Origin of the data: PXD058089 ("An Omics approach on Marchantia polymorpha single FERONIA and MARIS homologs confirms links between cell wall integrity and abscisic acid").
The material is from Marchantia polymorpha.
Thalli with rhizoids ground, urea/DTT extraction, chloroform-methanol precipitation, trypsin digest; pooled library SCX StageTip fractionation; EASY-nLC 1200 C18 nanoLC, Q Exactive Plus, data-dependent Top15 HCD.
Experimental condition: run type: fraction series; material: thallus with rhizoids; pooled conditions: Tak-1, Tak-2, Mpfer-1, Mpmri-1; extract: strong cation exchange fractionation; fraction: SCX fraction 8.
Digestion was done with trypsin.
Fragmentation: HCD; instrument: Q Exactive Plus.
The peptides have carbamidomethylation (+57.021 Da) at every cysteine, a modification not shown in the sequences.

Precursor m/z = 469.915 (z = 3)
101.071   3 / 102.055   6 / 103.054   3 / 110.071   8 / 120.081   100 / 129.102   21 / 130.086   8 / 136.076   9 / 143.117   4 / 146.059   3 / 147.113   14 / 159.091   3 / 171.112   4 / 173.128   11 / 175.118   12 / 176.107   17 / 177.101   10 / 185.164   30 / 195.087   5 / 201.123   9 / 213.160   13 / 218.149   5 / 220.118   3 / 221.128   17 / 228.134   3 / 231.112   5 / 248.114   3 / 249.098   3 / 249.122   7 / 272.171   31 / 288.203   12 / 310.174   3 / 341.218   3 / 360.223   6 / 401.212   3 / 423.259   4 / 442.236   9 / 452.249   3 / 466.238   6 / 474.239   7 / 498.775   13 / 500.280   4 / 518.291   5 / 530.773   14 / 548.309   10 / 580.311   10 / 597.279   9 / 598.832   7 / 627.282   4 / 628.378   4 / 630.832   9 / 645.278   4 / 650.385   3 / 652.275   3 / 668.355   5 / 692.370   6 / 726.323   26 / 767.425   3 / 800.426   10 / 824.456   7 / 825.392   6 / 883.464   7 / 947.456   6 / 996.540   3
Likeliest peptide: FTVLM(ox)GDKVEPR
Chance of being right: 0.99
Could also be: nothing close
Modified residues: oxidation on M5
Elemental formula: C62H102N16O19S
Theoretical neutral mass: 1406.7228 Da
Share of listed intensity explained: 46%
Bonds covered: 10 of 11
Precursor neutral mass: 1406.723 Da
Peaks accounted for: {"y1": 175.118, "y2": 272.171, "y3": 401.212, "y4": 500.280, "y5": 628.378, "y7": 800.426, "y8": 947.456, "y9(2+)": 530.773, "y10(2+)": 580.311, "y11(2+)": 630.832, "b2": 249.122, "y8-CH4SO": 883.464, "y9-CH4SO": 996.540, "y9-CH4SO(2+)": 498.775, "y10-CH4SO(2+)": 548.309, "y11-CH4SO(2+)": 598.832, "b2-H2O": 231.112, "a2": 221.128, "imm E": 102.055, "imm F": 120.081}